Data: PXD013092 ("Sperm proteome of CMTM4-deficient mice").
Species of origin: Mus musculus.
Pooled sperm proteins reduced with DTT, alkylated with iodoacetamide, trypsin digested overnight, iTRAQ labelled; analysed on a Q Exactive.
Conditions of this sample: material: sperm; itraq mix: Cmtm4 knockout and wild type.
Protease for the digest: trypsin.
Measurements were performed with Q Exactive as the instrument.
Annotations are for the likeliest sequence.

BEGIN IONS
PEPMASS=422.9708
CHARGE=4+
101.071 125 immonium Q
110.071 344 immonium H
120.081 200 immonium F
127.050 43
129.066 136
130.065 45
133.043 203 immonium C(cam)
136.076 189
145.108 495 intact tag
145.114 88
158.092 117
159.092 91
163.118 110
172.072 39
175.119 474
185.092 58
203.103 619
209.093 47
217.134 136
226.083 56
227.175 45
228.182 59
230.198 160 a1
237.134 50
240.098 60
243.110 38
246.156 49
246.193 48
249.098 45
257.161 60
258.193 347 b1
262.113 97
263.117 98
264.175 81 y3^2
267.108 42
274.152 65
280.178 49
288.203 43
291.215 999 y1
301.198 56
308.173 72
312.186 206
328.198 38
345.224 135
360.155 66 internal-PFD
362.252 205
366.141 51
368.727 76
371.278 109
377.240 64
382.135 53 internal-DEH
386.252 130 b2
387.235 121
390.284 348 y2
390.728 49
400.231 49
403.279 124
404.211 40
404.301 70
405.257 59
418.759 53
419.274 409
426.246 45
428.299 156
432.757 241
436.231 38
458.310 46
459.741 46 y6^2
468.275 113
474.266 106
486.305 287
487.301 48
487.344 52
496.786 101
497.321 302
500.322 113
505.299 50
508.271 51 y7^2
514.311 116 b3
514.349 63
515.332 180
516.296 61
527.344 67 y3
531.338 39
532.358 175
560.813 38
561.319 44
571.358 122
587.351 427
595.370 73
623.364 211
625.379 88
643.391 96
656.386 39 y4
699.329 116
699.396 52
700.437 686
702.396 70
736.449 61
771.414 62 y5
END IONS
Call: [+144.1021]-LQQC[+57.0215]PFDEHVK[+144.1021]
Est. probability: 99%
Lower-ranked matches: none in contention
Elemental formula: C69[13C]6H117N19[15N]2O21S; Precursor mass error: -3.2 ppm; Intensity explained: 30%; Organism: Bos taurus; Neutral mass: 1687.854 Da; Peptide ends: one end was not made by the enzyme; Order not shown by the fragments: none